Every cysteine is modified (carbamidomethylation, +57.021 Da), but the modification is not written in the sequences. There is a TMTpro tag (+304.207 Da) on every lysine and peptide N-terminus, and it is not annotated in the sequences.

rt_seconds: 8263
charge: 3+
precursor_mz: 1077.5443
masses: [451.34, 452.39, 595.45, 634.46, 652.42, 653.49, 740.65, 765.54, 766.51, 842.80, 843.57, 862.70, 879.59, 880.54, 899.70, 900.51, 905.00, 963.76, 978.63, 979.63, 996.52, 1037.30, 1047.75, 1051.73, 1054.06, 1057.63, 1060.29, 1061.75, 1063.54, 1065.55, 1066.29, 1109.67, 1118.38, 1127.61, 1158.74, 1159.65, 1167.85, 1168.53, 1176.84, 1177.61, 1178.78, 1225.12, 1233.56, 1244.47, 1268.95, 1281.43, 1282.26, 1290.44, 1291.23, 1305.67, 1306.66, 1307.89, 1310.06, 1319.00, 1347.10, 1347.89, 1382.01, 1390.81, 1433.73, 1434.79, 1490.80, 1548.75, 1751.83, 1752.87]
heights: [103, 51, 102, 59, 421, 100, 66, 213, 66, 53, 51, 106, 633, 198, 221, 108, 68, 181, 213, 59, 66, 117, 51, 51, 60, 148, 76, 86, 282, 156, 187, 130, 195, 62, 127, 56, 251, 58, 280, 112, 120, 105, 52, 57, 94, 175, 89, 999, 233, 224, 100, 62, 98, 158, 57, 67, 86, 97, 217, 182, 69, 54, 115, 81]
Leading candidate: FSSCGGGGGSFGAGGGFGSR(cit)SLVNLGGSK (60%) or FSSCGGGGGSFGAGGGFGSRSLVN(deam)LGGSK (15%) or none of these (25%)
Matched peaks for the first candidate:
451.34: y1
595.45: y3
652.42: y4
765.54: y5
879.59: y6
978.63: y7
1178.78: y9
740.65: y12^2
842.80: y14^2
899.70: y16^2
963.76: y18^2
1037.30: y19^2
452.39: b1
1305.67: b11
1433.73: b13
1490.80: b14
1751.83: b17
905.00: b18^2
1176.84: b23^2
1233.56: b24^2
1290.44: b25^2
1319.00: b26^2
634.46: y4-H2O
996.52: b8-H2O
1061.75: b21-H2O^2
1167.85: b23-H2O^2
653.49: y4+i
766.51: y5+i
880.54: y6+i
979.63: y7+i
1306.66: b11+i
1434.79: b13+i
1752.87: b17+i

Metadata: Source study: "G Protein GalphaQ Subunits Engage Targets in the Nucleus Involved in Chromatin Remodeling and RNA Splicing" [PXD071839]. The sample was taken from Homo sapiens. Proximity labeling screen to identify signaling partners of the G protein alpha subunit Galphaq in HEK293A cells using TurboID fused to wild-type or constitutively active (Q209L) Galphaq, with a plasma membrane-targeted TurboID-CaaX as a non-specific control, each in triplicate. Biotinylated proteins were captured by streptavidin and quantified by TMT10plex multiplexed LC-MS/MS. The sample: strain: HEK293A; material: cells; extract: streptavidin pulldown of biotinylated proteins; multiplexed conditions: Galphaq(Q209L)-TurboID, Galphaq(wild type)-TurboID, TurboID-CaaX control. Digest: trypsin. The fragmentation method was CID, and the measurements were made on Orbitrap Fusion. The fragment scans are low resolution (about ±0.5 m/z).